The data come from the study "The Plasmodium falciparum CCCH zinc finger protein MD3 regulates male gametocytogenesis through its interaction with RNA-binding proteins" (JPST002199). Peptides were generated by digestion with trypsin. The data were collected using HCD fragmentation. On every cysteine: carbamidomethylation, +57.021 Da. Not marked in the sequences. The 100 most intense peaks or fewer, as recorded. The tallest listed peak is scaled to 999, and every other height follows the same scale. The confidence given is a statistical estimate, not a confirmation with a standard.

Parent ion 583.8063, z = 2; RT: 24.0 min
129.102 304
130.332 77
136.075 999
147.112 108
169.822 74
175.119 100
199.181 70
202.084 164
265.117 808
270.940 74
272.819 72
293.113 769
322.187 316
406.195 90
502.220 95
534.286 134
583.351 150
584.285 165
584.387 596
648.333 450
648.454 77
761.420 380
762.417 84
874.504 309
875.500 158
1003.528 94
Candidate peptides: {"YEIINSSNVK": "near certain"}
Modified residues: none
Molecular formula: C51H83N13O18
Precursor error: +0.1 ppm
Explained intensity: 70%
Bond coverage: 6 of 9
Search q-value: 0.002
Precursor neutral mass: 1165.598 Da
Order not fixed by the main ion series: S6-V9
Fragment annotation: {"147.112": "y1", "534.286": "y5", "648.333": "y6", "761.420": "y7", "874.504": "y8", "1003.528": "y9", "293.113": "b2", "406.195": "b3", "129.102": "y1-H2O", "265.117": "a2", "202.084": "internal NS", "136.075": "Imm-Y", "762.417": "y7 M+1"}